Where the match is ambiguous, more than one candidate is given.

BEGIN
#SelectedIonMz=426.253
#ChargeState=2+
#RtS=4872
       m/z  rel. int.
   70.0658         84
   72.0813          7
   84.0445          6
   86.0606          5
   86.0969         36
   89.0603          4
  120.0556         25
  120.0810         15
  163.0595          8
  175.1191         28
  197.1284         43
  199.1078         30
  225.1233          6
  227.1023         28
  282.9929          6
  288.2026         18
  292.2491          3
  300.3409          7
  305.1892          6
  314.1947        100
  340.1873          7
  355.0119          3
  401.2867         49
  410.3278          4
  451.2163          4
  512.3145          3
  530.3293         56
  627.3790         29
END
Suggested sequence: [Gln->pyro-Glu]-QLPELIR [0.90]; or [Gln->pyro-Glu]-QLPEILR [0.05]
Mass alone cannot separate the I and L versions.
Elemental formula: C39H66N10O11
Share of listed intensity explained: 86%
Bonds covered: 5 of 6
Order not shown by the fragments: Q1-L2
Peak assignments for the first candidate:
175.1191,y1
288.2026,y2
401.2867,y3
530.3293,y4
627.3790,y5
314.1947,y5^2+
225.1233,b2
451.2163,b4
512.3145,y4-H2O
305.1892,y5-H2O^2+
84.0445,a1
197.1284,a2
199.1078,internal-PE-CO
227.1023,internal-PE
340.1873,internal-LPE
70.0658,imm. P
86.0969,imm. L/I

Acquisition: Organism(s): Mus musculus. Conditions of this sample: material: nuclear extract; extract: GFP-trap immunoprecipitate. Peptides were produced with trypsin as the protease. Mass spectrometer Q Exactive HF-X, fragmentation HCD.